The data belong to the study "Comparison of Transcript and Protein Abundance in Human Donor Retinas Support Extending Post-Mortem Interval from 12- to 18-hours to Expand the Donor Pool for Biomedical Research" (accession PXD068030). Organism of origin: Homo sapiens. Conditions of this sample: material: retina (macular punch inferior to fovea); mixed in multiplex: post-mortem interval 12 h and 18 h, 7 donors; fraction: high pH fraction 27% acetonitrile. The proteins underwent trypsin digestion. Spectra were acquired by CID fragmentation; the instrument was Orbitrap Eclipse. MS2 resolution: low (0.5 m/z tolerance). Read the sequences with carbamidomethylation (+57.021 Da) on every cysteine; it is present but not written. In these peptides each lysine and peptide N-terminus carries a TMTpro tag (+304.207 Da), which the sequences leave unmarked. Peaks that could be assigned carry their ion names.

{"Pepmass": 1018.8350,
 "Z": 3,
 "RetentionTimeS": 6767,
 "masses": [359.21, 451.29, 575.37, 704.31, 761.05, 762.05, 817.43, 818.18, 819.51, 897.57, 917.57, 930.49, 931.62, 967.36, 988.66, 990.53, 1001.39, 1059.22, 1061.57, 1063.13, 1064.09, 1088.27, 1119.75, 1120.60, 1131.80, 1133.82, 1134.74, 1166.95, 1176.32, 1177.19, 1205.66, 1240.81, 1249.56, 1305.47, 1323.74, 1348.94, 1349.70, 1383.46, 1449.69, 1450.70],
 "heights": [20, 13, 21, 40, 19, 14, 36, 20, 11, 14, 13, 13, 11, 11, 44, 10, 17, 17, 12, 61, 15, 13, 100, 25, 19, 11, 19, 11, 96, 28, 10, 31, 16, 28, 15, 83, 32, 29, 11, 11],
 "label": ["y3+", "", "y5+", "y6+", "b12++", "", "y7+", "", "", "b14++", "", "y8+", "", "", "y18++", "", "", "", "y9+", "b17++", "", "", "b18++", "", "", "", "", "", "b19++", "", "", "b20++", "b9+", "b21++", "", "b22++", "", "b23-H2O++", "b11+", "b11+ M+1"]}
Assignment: CQGVSDQAVAEALCSIMLLEESSPR
P(correct): 0.90
Modified residues: only the fixed ones | Precursor error: +1.3 ppm | Explained intensity: 67% | Protein's organism: Homo sapiens